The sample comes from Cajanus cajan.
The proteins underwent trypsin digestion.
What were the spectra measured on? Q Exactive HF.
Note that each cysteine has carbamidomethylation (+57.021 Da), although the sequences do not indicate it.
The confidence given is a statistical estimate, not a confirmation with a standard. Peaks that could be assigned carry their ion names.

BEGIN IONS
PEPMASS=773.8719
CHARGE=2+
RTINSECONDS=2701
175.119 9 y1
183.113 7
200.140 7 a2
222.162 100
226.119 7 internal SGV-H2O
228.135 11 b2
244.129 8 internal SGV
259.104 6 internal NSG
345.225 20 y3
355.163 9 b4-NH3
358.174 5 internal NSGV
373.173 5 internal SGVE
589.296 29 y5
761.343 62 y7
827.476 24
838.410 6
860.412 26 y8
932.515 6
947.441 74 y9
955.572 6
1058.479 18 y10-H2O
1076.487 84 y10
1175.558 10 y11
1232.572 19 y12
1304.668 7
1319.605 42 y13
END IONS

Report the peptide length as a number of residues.
Number of residues: 15.

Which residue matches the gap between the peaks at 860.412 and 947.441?
Measured gap 87.029 versus residue mass 87.032: a match to serine (S).

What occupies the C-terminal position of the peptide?
Residue: arginine (R).

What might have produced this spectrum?
LNSGVESVGDEDVAR
Conf.: firm